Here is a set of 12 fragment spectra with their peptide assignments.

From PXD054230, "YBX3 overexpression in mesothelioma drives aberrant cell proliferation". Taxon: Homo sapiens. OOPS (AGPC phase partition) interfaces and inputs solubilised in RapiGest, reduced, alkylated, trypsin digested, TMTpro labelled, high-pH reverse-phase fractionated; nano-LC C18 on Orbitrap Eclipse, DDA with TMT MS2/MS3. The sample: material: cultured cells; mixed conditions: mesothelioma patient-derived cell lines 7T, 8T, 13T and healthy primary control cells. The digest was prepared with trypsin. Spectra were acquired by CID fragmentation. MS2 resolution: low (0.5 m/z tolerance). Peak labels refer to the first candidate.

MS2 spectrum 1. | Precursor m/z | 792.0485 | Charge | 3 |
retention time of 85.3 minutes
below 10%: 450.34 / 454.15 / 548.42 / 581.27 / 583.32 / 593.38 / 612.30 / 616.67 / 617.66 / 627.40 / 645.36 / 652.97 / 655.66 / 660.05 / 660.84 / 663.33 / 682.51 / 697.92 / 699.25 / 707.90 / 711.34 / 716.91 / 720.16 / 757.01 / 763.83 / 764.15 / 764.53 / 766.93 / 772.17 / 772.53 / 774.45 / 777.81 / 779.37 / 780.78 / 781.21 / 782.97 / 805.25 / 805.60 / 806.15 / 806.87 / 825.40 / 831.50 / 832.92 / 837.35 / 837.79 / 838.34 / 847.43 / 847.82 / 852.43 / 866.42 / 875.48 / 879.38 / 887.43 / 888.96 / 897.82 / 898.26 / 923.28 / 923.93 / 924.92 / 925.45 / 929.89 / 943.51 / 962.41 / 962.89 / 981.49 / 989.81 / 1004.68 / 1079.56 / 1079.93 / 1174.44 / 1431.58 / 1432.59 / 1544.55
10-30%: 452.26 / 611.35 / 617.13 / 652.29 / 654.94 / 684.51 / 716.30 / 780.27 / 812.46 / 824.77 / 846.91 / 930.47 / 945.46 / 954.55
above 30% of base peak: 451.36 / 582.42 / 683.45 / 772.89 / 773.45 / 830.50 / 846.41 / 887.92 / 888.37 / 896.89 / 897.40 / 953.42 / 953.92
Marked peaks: {"y1 +K(tmtpro)": 451.36, "y2 +M": 582.42, "y3 +T": 683.45, "y4 +F": 830.50, "y5 +L": 943.51, "b3 +(tmtpro)-DMC(cam)": 711.34, "b5 +SF": 945.46, "b7 +DN": 1174.44, "b8(2+) +E": 652.29, "b9 +Q": 1431.58, "b9(2+)": 716.30, "b10(2+) +L": 772.89, "b11(2+) +F": 846.41, "b12(2+) +T": 896.89, "b13(2+) +M": 962.89, "y4-H2O": 812.46, "b12-H2O(2+)": 887.92, "b13-H2O(2+)": 953.42, "b4-H2O or y10-H2O(2+)": 780.27, "y1 iso1": 452.26, "y2 iso1": 583.32, "y3 iso1": 684.51, "y4 iso1": 831.50, "b9 iso1": 1432.59}
Best candidate: (tmtpro)-DMC(cam)SFDNEQLFTMK(tmtpro)
Reliability: 0.99
Monoisotopic mass: 2373.1300 Da; Precursor mass error: -2.7 ppm

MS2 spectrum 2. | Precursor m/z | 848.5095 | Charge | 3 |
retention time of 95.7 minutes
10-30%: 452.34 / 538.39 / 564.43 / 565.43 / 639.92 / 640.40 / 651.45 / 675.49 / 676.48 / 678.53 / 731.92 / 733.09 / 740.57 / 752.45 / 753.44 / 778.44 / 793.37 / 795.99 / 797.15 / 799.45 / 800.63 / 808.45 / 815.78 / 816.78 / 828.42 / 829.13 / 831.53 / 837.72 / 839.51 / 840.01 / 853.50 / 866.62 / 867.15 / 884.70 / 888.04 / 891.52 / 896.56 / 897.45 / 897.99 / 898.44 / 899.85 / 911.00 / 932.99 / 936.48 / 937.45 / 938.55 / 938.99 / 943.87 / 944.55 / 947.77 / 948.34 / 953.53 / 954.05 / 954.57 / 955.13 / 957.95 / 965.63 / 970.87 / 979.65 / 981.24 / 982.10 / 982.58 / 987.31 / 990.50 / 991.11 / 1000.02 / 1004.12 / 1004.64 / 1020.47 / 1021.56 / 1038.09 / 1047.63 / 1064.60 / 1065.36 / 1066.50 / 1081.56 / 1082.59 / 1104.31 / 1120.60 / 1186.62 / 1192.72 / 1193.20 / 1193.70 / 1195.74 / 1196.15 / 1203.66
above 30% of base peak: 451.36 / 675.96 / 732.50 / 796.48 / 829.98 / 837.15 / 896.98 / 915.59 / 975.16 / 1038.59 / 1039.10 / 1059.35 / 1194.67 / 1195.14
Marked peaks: {"y1 +K(tmtpro)": 451.36, "y2 +I": 564.43, "y3 +S": 651.45, "y4 +T": 752.45, "y5 +S": 839.51, "y6 +N": 953.53, "y7 +Q": 1081.56, "y8 +I": 1194.67, "b3 +(tmtpro)-LK(tmtpro)E": 979.65, "b7(2+)": 675.49, "b9(2+) +IQ": 796.48, "b11(2+) +NS": 896.98, "y1 iso1": 452.34, "y2 iso1": 565.43, "y7 iso1": 1082.59}
Best candidate: (tmtpro)-LK(tmtpro)EAVEAIQNSTSIK(tmtpro)
Reliability: 0.99
Monoisotopic mass: 2542.5152 Da; Precursor mass error: -3.3 ppm

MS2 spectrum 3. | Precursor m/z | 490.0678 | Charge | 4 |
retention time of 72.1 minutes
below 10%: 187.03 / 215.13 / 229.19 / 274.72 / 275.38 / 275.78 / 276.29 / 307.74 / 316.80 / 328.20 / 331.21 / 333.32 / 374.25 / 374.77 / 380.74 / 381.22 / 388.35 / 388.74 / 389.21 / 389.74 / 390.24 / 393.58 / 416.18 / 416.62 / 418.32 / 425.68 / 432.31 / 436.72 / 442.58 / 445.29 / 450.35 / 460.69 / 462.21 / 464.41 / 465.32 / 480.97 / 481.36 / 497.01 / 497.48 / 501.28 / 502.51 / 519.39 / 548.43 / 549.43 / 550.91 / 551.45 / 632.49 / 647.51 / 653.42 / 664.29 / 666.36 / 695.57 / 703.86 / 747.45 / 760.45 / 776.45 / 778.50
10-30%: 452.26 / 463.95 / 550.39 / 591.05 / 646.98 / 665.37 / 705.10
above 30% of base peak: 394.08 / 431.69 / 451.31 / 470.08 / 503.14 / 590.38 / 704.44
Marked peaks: {"y1 +K(tmtpro)": 451.31, "y2 +V": 550.39, "y2(2+)": 275.78, "y3 +D": 665.37, "b2 +(tmtpro)-LT": 519.39, "b3 +L": 632.49, "b4(2+) +D": 374.25, "b5(2+) +K(tmtpro)": 590.38, "b6(2+) +L": 646.98, "b7(2+) +D": 704.44, "y1 iso1": 452.26, "y3 iso1": 666.36}
Best candidate: (tmtpro)-LTLDK(tmtpro)LDVK(tmtpro)
Reliability: 0.99
Monoisotopic mass: 1956.2441 Da; Precursor mass error: -1.0 ppm

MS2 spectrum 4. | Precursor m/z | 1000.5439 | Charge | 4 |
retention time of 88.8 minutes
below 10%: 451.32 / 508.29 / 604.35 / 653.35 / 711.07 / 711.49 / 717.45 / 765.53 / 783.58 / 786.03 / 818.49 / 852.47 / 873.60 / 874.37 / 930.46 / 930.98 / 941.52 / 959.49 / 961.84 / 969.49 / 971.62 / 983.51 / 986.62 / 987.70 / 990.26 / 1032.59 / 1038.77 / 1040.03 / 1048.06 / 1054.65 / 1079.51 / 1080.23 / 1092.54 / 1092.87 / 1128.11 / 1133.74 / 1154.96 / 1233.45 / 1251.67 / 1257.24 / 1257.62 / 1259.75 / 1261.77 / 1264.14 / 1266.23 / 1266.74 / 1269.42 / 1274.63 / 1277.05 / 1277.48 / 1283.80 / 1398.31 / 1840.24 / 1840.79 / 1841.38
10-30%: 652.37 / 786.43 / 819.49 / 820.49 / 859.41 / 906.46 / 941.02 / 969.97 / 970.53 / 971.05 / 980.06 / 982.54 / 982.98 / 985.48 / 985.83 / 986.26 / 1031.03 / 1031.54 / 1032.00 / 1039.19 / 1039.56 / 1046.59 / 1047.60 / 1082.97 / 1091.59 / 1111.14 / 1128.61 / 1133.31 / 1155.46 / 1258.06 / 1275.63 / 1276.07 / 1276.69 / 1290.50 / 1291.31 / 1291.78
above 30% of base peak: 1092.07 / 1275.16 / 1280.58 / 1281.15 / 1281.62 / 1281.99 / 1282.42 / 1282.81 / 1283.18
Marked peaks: {"y1 +K(tmtpro)": 451.32, "y3 +NS": 652.37, "y4 +L": 765.53, "y5 +S": 852.47, "y7 +TT": 1054.65, "y15(2+)": 970.53, "y21(2+)": 1290.50, "y24(3+) +MSR": 985.48, "b3 +(tmtpro)-GIE": 604.35, "b4 +I": 717.45, "b7 +LTD": 1046.59, "b10(2+) +MSR": 711.07, "b13(2+) +PVE": 873.60, "b16(2+) +LSD": 1031.54, "b20(2+)": 1281.15, "y3 iso1": 653.35, "b7 iso1": 1047.60}
Best candidate: (tmtpro)-GIEILTDMSRPVELSDRETLLNSATTSLNSK(tmtpro)
Reliability: 0.99
Monoisotopic mass: 3998.1491 Da; Precursor mass error: -0.7 ppm

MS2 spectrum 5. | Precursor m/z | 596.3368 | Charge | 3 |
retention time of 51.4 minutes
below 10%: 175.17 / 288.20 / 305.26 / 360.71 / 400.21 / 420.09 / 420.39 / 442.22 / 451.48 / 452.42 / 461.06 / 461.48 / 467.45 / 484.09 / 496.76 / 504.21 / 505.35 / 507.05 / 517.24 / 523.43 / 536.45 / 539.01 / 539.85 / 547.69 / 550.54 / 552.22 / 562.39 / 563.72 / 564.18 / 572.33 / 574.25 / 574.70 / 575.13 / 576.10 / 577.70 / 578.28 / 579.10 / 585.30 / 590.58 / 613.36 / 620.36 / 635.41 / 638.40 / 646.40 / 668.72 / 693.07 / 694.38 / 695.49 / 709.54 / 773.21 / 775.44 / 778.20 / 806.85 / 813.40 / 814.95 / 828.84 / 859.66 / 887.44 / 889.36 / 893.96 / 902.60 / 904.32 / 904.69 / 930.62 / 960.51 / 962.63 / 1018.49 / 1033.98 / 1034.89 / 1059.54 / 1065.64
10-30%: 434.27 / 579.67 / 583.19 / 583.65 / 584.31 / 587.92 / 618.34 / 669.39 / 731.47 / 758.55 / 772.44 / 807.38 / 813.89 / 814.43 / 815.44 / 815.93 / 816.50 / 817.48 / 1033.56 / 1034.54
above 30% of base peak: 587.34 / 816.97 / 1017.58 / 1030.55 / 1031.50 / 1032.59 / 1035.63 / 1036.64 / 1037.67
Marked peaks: {"y1 +R": 175.17, "y3 +PQ": 400.21, "y7(2+)": 442.22, "b3 +(tmtpro)-VIE": 646.40, "b4 +E": 775.44, "b5 +E": 904.32, "b11(2+)": 807.38, "a3": 618.34}
Best candidate: (tmtpro)-VIEEEEVVRPQR
Reliability: 0.90
Monoisotopic mass: 1785.9910 Da; Precursor mass error: -1.3 ppm

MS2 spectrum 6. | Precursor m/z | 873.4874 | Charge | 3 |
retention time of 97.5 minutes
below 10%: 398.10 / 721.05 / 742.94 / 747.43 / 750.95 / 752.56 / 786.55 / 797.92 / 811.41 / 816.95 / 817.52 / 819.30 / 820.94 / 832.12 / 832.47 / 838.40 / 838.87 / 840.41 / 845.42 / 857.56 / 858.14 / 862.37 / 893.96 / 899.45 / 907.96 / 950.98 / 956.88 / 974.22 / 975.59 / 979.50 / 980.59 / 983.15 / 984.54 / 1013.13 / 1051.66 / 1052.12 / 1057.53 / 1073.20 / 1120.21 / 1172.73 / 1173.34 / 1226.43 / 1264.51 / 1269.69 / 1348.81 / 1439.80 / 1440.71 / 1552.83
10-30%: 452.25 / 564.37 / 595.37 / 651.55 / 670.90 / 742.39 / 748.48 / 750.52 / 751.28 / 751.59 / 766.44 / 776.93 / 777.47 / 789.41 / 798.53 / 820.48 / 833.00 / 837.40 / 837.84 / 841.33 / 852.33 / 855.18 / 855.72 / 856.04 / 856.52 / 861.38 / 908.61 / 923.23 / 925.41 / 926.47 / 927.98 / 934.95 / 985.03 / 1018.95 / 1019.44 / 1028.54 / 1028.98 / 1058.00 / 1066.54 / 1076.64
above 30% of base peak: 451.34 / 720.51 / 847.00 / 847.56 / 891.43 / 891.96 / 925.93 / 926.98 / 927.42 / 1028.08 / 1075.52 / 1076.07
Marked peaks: {"y1 +K(tmtpro)": 451.34, "y2 +I": 564.37, "y3 +S": 651.55, "y4 +D": 766.44, "y5 +A": 837.40, "y6 +A": 908.61, "y7 +A": 979.50, "y8 +S": 1066.54, "y13(2+)": 789.41, "b5": 840.41, "b9": 1269.69, "b10(2+) +A": 670.90, "b11 +V": 1439.80, "b11(2+)": 720.51, "b12 +L": 1552.83, "b12(2+)": 776.93, "b15(2+) +SAA": 891.43, "b16(2+) +A": 926.98, "b17(2+) +D": 984.54, "b18(2+) +S": 1028.08, "y4-H2O": 748.48, "b17-H2O(2+)": 975.59, "b19-H2O(2+)": 1075.52, "a6": 899.45, "b13(2+) or y5-NH3": 820.48, "y1 iso1": 452.25, "y7 iso1": 980.59, "b11 iso1": 1440.71}
Best candidate: (tmtpro)-TLSFSSDNIAVLSAAADSIK(tmtpro)
Reliability: 0.99
Monoisotopic mass: 2617.4460 Da; Precursor mass error: -2.1 ppm

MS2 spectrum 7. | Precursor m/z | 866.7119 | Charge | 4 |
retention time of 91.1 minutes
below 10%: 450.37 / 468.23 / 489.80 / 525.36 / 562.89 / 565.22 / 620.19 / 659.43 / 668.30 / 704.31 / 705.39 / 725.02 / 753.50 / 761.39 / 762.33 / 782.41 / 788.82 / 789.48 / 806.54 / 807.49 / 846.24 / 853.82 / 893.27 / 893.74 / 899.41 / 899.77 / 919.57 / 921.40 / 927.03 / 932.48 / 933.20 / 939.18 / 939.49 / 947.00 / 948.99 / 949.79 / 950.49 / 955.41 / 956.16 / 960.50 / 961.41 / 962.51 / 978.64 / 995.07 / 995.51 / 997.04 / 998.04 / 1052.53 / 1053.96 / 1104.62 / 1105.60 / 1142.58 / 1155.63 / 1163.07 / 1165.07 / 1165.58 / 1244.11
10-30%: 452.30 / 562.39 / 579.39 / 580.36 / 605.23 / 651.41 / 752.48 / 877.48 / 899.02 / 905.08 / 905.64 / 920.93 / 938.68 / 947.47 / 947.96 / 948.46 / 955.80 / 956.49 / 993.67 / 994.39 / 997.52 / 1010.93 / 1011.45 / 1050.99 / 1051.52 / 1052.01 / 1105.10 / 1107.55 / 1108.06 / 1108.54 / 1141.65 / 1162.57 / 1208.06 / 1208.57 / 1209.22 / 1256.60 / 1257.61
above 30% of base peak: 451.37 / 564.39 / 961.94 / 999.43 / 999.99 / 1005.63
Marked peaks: {"y1 +K(tmtpro)": 451.37, "y2 +I": 564.39, "y3 +S": 651.41, "y4 +T": 752.48, "y7(2+) +PTV": 525.36, "y17(2+)": 1105.10, "y18(2+) +D": 1162.57, "b4": 705.39, "b5 +T": 806.54, "b6 +A": 877.48, "b7 +T": 978.64, "b8 +Y": 1141.65, "b14(2+)": 920.93, "b15(2+) +F": 994.39, "b16(2+) +I": 1051.52, "b17(2+) +L": 1108.06, "b19(2+) +NS": 1208.57, "b7-H2O": 960.50, "b9 or b20(2+)": 1256.60, "y1 iso1": 452.30, "y2 iso1": 565.22, "y4 iso1": 753.50, "b5 iso1": 807.49, "b8 iso1": 1142.58}
Best candidate: (tmtpro)-GLETTATYDPETQEFILNSPTVTSIK(tmtpro)
Reliability: 0.90
Monoisotopic mass: 3462.8267 Da; Precursor mass error: -2.4 ppm

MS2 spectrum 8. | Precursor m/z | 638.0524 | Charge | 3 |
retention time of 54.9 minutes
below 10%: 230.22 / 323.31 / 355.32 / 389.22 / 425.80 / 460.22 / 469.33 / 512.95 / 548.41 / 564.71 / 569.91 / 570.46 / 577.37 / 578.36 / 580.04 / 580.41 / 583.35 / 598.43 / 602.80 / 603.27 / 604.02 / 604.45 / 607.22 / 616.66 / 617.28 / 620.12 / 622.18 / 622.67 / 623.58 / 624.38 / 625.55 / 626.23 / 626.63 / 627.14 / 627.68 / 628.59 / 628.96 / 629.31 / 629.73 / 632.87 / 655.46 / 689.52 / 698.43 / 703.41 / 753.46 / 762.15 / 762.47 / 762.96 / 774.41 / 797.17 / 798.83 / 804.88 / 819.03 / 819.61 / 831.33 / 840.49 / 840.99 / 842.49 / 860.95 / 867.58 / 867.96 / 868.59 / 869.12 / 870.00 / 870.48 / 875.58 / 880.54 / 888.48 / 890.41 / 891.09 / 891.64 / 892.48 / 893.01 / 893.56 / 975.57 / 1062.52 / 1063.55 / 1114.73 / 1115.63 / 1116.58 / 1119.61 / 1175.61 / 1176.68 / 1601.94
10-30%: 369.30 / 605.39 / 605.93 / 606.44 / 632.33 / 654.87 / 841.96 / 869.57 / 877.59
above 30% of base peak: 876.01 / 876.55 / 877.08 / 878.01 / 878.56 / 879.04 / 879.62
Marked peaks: {"y3 +ITR": 389.22, "y5 +SQ": 604.45, "y6 +V": 703.41, "y7 +A": 774.41, "y8 +N": 888.48, "y9 +S": 975.57, "y10 +S": 1062.52, "y11 +L": 1175.61, "b1(2+) +(tmtpro)-K(tmtpro)": 369.30, "b6(2+)": 605.39, "b7(2+) +V": 654.87, "b8(2+) +S": 698.43, "b9(2+) +Q": 762.47, "b10(2+) +I": 819.03, "b11(2+) +T": 869.57, "prec-H2O(3+)": 632.33, "y10 iso1": 1063.55, "y11 iso1": 1176.68}
Best candidate: (tmtpro)-K(tmtpro)LSSNAVSQITR
Reliability: 0.90
Monoisotopic mass: 1911.1399 Da; Precursor mass error: -2.3 ppm

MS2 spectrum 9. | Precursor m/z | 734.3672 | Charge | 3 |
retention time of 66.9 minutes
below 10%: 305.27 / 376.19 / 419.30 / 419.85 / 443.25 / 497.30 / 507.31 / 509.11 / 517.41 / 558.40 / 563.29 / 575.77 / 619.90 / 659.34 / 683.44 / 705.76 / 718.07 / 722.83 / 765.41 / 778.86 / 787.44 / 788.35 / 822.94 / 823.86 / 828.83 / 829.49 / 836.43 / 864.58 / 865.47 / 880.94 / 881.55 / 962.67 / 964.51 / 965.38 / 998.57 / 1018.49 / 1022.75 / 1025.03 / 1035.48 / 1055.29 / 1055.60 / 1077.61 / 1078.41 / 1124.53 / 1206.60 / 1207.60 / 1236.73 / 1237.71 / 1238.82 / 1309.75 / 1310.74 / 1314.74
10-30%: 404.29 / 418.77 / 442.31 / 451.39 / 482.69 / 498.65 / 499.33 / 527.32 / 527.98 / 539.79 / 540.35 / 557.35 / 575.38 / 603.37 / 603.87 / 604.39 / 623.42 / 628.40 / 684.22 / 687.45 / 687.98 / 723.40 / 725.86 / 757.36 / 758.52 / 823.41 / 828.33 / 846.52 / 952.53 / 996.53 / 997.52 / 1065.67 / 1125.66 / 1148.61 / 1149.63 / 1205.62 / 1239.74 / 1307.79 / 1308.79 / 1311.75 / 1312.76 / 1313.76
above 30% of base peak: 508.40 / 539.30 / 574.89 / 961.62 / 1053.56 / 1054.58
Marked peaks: {"y4": 442.31, "y5 +D": 557.35, "y6 +A": 628.40, "y7 +E": 757.36, "y8 +A": 828.33, "y10 +PA": 996.53, "y10(2+)": 498.65, "y11 +G": 1053.56, "y11(2+)": 527.32, "y12 +A": 1124.53, "y14(2+) +QL": 683.44, "b5": 765.41, "b6 +A": 836.43, "b7 +Q": 964.51, "b8 +L": 1077.61, "b9 +A": 1148.61, "b9(2+)": 574.89, "b10 +G": 1205.62, "b10(2+)": 603.37, "b12(2+) +PA": 687.45, "b13(2+) +A": 722.83, "b14(2+) +E": 787.44, "b15(2+) +A": 822.94, "y9-H2O": 881.55, "y5-H2O or b8(2+)": 539.30, "y12(2+) or b2-NH3": 563.29, "y4 iso1": 443.25, "y5 iso1": 558.40, "y7 iso1": 758.52, "b7 iso1": 965.38, "b8 iso1": 1078.41, "b9 iso1": 1149.63, "b10 iso1": 1206.60}
Best candidate: (tmtpro)-DC(cam)GGAAQLAGPAAEADPLGR
Reliability: 0.99
Monoisotopic mass: 2200.0867 Da; Precursor mass error: -3.2 ppm

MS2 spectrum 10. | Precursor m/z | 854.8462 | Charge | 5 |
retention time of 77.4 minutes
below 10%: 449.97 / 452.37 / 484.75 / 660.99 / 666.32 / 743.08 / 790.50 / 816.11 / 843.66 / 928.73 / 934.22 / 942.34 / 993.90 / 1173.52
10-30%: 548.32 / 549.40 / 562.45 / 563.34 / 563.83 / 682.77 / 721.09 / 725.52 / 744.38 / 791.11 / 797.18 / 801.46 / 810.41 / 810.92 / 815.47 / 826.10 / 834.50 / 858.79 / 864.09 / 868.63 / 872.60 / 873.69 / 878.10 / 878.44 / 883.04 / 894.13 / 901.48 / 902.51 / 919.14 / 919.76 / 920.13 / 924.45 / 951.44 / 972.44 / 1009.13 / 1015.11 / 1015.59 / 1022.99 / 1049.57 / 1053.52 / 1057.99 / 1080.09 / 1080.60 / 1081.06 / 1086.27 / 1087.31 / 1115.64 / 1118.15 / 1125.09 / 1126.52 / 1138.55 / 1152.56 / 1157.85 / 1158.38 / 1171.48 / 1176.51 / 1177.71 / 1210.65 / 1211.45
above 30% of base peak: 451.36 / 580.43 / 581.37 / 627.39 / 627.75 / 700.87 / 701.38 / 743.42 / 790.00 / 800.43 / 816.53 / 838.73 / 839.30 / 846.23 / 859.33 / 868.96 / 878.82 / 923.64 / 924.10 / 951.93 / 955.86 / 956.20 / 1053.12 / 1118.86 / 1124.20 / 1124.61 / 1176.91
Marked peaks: {"y1 +K(tmtpro)": 451.36, "y2 +E": 580.43, "y3 +Y": 743.42, "y4 +G": 800.43, "y5 +T": 901.48, "y7 +TI": 1115.64, "b5(2+)": 449.97, "b8(2+) +NIQ": 627.39, "b9(2+) +F": 700.87, "b24(3+)": 1124.20, "b26(3+) +TG": 1176.91, "y1 iso1": 452.37, "y2 iso1": 581.37, "y3 iso1": 744.38, "y4 iso1": 801.46, "y5 iso1": 902.51}
Best candidate: (tmtpro)-LEHDVNIQFPDK(tmtpro)DDGNQPQDQITITGYEK(tmtpro)
Reliability: 0.99
Monoisotopic mass: 4269.2011 Da; Precursor mass error: -1.5 ppm

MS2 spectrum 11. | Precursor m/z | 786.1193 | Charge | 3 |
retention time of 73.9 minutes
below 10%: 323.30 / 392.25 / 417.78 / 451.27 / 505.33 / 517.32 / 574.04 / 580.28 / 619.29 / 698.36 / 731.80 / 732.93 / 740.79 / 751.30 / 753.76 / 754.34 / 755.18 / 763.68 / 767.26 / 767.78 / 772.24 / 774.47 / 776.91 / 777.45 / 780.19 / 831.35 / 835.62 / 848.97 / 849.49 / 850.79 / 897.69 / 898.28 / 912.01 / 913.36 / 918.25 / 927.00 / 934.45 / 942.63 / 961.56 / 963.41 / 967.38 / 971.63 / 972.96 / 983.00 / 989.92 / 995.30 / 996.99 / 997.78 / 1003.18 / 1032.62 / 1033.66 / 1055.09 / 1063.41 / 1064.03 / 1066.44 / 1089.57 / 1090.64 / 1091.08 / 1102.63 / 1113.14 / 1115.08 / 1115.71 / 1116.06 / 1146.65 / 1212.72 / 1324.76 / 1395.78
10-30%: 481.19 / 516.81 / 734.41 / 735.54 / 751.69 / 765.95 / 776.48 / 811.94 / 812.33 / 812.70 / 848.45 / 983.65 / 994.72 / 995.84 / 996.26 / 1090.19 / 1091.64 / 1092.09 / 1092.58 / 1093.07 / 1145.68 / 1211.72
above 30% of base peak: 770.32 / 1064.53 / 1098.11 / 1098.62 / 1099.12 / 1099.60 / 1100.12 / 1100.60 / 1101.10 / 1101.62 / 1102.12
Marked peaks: {"y5": 963.41, "y6 +T": 1064.53, "y7 +F": 1211.72, "y8 +I": 1324.76, "y9 +A": 1395.78, "y9(2+)": 698.36, "y10(2+) +I": 755.18, "y11(2+) +N": 812.33, "y12(3+) +D": 580.28, "y13(2+) +N": 927.00, "y14(2+) +I": 983.00, "b1 +(tmtpro)-S": 392.25, "b2 +I": 505.33, "b3 +N": 619.29, "b4 +D": 734.41, "b5 +N": 848.45, "b6 +I": 961.56, "b7 +A": 1032.62, "b7(2+)": 516.81, "b8 +I": 1145.68, "b14(2+)": 1091.64, "b7 iso1": 1033.66, "b8 iso1": 1146.65, "y7 iso1": 1212.72}
Best candidate: (tmtpro)-SINDNIAIFTEVQK(tmtpro)R
Reliability: 0.90
Monoisotopic mass: 2355.3407 Da; Precursor mass error: -2.0 ppm

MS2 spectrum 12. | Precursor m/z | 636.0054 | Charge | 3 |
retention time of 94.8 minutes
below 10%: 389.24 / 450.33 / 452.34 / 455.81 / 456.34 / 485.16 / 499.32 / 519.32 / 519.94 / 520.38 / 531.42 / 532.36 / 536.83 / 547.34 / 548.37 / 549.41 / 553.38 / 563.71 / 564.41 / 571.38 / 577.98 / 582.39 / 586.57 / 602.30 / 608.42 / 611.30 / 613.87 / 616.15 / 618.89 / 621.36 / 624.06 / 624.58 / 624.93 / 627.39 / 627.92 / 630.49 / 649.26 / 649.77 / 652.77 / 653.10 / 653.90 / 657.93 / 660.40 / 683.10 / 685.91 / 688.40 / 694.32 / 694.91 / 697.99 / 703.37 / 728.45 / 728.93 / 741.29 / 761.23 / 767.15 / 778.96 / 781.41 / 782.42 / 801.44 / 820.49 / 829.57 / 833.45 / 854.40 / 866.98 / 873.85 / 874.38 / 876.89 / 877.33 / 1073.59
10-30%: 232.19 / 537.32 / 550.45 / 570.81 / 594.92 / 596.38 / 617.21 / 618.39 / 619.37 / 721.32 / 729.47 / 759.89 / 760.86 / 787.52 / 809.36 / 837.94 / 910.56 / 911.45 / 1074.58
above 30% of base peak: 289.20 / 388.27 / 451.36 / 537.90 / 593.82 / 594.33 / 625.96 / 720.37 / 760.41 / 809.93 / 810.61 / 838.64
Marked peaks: {"y2 +GR": 232.19, "y3 +G": 289.20, "y4 +V": 388.27, "y5 +M": 519.32, "y7 +SN": 720.37, "y8 +L": 833.45, "b5": 910.56, "b6 +Y": 1073.59, "b7(2+) +L": 593.82, "b10(2+) +SNM": 759.89, "b11(2+) +V": 809.93, "b12(2+) +G": 837.94, "a2": 553.38, "y4 iso1": 389.24, "y7 iso1": 721.32, "b5 iso1": 911.45}
Best candidate: (tmtpro)-LYTVEYLSNMVGGR
Reliability: 0.90
Monoisotopic mass: 1904.9991 Da; Precursor mass error: -2.5 ppm